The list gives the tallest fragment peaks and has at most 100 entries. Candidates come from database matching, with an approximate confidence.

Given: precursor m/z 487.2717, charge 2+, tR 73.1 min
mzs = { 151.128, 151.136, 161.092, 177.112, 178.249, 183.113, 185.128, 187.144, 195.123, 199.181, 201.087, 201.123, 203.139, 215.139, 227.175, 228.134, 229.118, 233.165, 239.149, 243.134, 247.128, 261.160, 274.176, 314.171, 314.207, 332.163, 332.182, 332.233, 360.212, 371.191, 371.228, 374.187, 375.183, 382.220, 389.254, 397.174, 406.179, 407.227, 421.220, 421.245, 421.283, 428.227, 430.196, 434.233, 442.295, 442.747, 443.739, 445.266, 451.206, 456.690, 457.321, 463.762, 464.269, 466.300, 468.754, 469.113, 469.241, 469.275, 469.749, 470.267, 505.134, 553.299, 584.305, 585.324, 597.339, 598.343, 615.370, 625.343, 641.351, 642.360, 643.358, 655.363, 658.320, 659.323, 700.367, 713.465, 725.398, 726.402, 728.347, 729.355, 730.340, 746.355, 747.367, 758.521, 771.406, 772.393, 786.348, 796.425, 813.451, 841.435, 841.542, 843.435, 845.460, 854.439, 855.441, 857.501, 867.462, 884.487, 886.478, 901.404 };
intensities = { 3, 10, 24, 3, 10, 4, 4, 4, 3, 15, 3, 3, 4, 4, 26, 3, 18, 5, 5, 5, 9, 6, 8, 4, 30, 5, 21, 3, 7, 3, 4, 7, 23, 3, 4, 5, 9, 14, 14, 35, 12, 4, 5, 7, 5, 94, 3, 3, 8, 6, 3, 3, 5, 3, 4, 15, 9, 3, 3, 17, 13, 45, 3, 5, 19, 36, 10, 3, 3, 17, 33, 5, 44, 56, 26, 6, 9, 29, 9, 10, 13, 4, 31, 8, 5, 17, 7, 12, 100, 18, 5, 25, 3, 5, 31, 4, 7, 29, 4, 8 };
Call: LLPDNFIAA [high, 99%]
Calculated monoisotopic mass: 972.5280 Da | Share of listed intensity explained: 33% | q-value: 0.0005 | From protein: S-formylglutathione hydrolase (ESD, P10768) | Species: Homo sapiens
Peaks accounted for:
  161.092 y2
  274.176 y3
  421.245 y4
  747.367 y7
  227.175 b2
  553.299 b5
  700.367 b6
  813.451 b7
  884.487 b8
  729.355 y7-H2O
  730.340 y7-NH3
  796.425 b7-NH3
  867.462 b8-NH3
  199.181 a2
  658.320 int(PDNFIA)
Looks chimeric with: ALM(ox)PTLEAL (2+), giving b2 185.128, y2 203.139, b3 332.163, y3 332.182, y4 445.266, b7 772.393

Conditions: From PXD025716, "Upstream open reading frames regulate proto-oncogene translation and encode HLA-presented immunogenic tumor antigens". The origin of the sample is Homo sapiens. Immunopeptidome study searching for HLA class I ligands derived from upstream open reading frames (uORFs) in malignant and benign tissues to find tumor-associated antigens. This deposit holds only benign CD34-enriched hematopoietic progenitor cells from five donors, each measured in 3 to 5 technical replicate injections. Sample details: material: CD34-enriched hematopoietic progenitor cells from mobilized blood; clinical group: benign (no hematological malignancy); extract: HLA class I peptides (W6/32 immunoaffinity); method: nano-LC-MS/MS, Orbitrap Fusion Lumos, CID, positive. A protease was not used on the sample before the peptides were measured. How were the ions fragmented? By CID.